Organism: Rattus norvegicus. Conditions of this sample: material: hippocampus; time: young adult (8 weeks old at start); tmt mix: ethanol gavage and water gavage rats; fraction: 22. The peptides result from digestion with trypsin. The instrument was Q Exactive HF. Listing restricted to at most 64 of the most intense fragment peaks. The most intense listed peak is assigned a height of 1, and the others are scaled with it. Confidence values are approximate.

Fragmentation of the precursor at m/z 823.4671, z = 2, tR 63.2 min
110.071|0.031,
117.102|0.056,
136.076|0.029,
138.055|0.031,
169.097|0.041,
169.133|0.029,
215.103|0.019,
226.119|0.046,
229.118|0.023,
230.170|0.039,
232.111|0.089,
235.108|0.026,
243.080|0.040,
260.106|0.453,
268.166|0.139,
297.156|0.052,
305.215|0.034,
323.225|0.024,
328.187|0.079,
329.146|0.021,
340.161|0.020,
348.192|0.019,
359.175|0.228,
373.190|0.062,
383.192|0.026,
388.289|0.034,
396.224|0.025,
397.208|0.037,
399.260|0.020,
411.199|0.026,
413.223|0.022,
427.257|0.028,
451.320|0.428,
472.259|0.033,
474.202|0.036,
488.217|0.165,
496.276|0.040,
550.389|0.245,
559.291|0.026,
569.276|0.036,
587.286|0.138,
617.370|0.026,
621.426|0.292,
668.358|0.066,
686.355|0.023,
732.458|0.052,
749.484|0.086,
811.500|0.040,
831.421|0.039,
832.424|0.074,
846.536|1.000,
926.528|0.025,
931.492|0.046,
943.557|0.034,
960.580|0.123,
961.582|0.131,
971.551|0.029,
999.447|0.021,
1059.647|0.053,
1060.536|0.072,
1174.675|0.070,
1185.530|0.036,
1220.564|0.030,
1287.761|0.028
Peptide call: VC[Carbamidomethyl]VLDVNPQAVK[TMTpro] (high)
PTMs: carbamidomethylation on C2 and a TMTpro tag on K12; Elemental formula: C66[13C]7H125N17[15N]2O21S; Source protein: MAGUK p55 subfamily member 2 (Mpp2, D3ZAA9); Location: 443-454; Species: Rattus norvegicus
Marked peaks:
110.071|0.031 = ?,
117.102|0.056 = ?,
136.076|0.029 = ?,
138.055|0.031 = ?,
169.097|0.041 = ?,
169.133|0.029 = ?,
215.103|0.019 = int(DV),
226.119|0.046 = int(PQ),
229.118|0.023 = int(LD),
230.170|0.039 = ?,
232.111|0.089 = a2,
235.108|0.026 = ?,
243.080|0.040 = ?,
260.106|0.453 = b2,
268.166|0.139 = ?,
297.156|0.052 = int(PQA),
305.215|0.034 = intact tag,
323.225|0.024 = ?,
328.187|0.079 = int(VLD),
329.146|0.021 = int(DVN),
340.161|0.020 = int(NPQ),
348.192|0.019 = ?,
359.175|0.228 = b3,
373.190|0.062 = int(C[Carbamidomethyl]VL),
383.192|0.026 = ?,
388.289|0.034 = ?,
396.224|0.025 = int(PQAV),
397.208|0.037 = ?,
399.260|0.020 = ?,
411.199|0.026 = int(NPQA),
413.223|0.022 = ?,
427.257|0.028 = int(VLDV),
451.320|0.428 = y1,
472.259|0.033 = b4,
474.202|0.036 = ?,
488.217|0.165 = int(C[Carbamidomethyl]VLD),
496.276|0.040 = ?,
550.389|0.245 = y2,
559.291|0.026 = a5,
569.276|0.036 = b5-H2O,
587.286|0.138 = b5,
617.370|0.026 = ?,
621.426|0.292 = y3,
668.358|0.066 = ?,
686.355|0.023 = b6,
732.458|0.052 = y4-NH3,
749.484|0.086 = y4,
811.500|0.040 = ?,
831.421|0.039 = ?,
832.424|0.074 = ?,
846.536|1.000 = y5,
926.528|0.025 = ?,
931.492|0.046 = ?,
943.557|0.034 = y6-NH3,
960.580|0.123 = y6,
961.582|0.131 = y6 isotope,
971.551|0.029 = ?,
999.447|0.021 = ?,
1059.647|0.053 = y7,
1060.536|0.072 = ?,
1174.675|0.070 = y8,
1185.530|0.036 = ?,
1220.564|0.030 = ?,
1287.761|0.028 = y9